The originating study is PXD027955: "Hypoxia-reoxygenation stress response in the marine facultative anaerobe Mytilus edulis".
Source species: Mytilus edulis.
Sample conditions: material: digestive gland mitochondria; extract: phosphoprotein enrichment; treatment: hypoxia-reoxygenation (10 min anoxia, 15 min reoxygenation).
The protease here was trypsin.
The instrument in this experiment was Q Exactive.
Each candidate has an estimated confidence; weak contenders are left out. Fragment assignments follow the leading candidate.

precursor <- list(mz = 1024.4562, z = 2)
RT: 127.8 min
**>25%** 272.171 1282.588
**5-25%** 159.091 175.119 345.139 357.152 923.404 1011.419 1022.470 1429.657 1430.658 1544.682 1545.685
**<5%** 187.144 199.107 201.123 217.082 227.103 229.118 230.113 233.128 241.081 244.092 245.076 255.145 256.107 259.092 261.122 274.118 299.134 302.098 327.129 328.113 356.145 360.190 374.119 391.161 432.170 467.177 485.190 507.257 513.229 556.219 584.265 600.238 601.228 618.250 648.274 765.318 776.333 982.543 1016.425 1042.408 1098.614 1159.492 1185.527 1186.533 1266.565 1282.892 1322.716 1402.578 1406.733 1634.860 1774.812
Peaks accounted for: y1 175.12, y2 272.17, y5 648.27, b2 274.12, y2-NH3 255.15, b2-H2O 256.11, b3-H2O 357.15, immonium W 159.09
Candidate: WSTQYFPDVFEC[Carbamidomethyl]TDPR
Confidence: strong
Lower-ranked matches: none
Theoretical neutral mass: 2046.8782 Da | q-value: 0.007 | Protein: COL6A (MEDL_61672, A0A8S3UXN4) | Protein positions: 341-356 | Protein's organism: Mytilus edulis | Observed mass: 2046.898 Da